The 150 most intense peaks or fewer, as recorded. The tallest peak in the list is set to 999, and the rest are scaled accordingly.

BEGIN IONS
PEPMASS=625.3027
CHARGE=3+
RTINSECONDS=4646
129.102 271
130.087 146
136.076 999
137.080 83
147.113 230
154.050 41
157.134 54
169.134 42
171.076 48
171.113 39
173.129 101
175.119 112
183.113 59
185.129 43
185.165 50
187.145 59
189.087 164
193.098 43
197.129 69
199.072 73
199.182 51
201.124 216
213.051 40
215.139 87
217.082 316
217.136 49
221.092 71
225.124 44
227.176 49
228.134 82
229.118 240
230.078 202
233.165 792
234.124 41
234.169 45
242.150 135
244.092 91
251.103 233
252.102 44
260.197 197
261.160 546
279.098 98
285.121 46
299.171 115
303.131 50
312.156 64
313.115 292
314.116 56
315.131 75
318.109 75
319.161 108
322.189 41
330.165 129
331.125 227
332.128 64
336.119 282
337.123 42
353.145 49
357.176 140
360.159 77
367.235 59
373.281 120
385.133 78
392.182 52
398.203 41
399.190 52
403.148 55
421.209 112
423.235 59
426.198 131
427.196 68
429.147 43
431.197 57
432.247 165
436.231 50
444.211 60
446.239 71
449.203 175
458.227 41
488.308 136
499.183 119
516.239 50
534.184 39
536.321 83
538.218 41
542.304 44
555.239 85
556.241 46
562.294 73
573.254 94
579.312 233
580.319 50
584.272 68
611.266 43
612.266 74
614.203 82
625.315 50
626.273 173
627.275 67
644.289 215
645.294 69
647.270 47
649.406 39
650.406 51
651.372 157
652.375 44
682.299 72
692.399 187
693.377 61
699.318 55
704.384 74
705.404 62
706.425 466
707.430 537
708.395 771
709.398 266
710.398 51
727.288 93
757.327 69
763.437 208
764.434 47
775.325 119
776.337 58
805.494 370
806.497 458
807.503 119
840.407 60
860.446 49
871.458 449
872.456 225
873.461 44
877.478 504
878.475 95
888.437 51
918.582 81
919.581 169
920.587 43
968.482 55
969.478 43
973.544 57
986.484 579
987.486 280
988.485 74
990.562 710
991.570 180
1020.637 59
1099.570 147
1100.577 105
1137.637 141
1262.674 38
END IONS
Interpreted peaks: 147.113 = y1 +K | 260.197 = y2 +I | 373.281 = y3 +I | 187.145 = y3^2 | 488.308 = y4 +D | 651.372 = y5 +Y | 708.395 = y6 +G | 871.458 = y7 +Y | 436.231 = y7^2 | 986.484 = y8 +D | 1099.570 = y9 +L | 217.082 = b2 +SE | 330.165 = b3 +L | 458.227 = b4 +Q | 573.254 = b5 +D | 644.289 = b6 +A | 775.325 = b7 +M | 129.102 = y1-H2O | 130.087 = y1-NH3 | 968.482 = y8-H2O | 199.072 = b2-H2O | 312.156 = b3-H2O | 555.239 = b5-H2O | 757.327 = b7-H2O | 189.087 = a2 | 315.131 = internal QDA | 318.109 = internal DAM | 336.119 = internal DYG | 357.176 = internal LQD | 360.159 = internal MLD | 392.182 = internal LDY | 431.197 = internal DAML | 449.203 = internal LDYG | 499.183 = internal DYGY | 136.076 = Y immonium | 137.080 = Y immonium isotope | 337.123 = internal DYG isotope | 556.241 = b5-H2O isotope | 645.294 = b6 isotope | 652.375 = y5 isotope | 709.398 = y6 isotope | 710.398 = y6 2nd isotope | 872.456 = y7 isotope | 873.461 = y7 2nd isotope | 969.478 = y8-H2O isotope | 987.486 = y8 isotope | 988.485 = y8 2nd isotope | 1100.577 = y9 isotope
Top candidate: SELQDAMLDYGYDIIK
Est. probability: 99%
Modified residues: none
Elemental formula: C83H128N18O29S
Precursor mass error: +2.5 ppm
Matched intensity: 40%
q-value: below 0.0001
Looks chimeric with: DNTLVGLITFR, 2+, precursor 624.85. Ions: 175.119 = y1 | 230.078 = b2 | 322.189 = y2 | 331.125 = b3 | 423.235 = y3 | 444.211 = b4 | 536.321 = y4 | 649.406 = y5 | 706.425 = y6 | 805.494 = y7 | 918.582 = y8

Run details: The sample was obtained from Maribacter sp. MAR_2009_72. Proteins were cut into peptides with trypsin. Mass spectrometer Q Exactive HF, fragmentation HCD.